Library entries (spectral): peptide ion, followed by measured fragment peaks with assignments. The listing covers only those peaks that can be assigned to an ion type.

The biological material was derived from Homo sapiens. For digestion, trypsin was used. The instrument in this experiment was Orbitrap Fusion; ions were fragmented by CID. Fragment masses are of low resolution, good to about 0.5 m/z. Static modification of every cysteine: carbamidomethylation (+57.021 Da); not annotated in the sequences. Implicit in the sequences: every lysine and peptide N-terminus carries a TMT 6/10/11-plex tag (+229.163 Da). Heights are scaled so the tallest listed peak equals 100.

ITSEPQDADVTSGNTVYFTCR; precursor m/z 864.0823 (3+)
436.3 / 15.4 y(3) | 583.3 / 40.4 y(4) | 660.4 / 38.3 b(4) | 661.4 / 10.3 b(4) iso1 | 694.1 / 41.0 b(11)(2+) | 746.3 / 67.6 y(5) | 747.4 / 25.0 y(5) iso1 | 751.4 / 15.1 y(13)-18(2+) | 756.8 / 6.0 b(13)-18(2+) | 845.2 / 13.1 y(6)
873.7 / 15.3 b(15)(2+) | 885.4 / 8.7 b(6) | 914.2 / 100.0 b(16)-18(2+) | 923.2 / 19.5 b(16)(2+) | 946.3 / 5.8 y(7) | 1004.7 / 40.3 b(17)(2+) | 1078.2 / 27.8 b(18)(2+) | 1128.5 / 8.5 b(19)(2+) | 1305.4 / 8.2 y(11) | 1306.3 / 7.5 y(11) iso1
1386.6 / 8.3 b(11)
Confidence: very high, 99%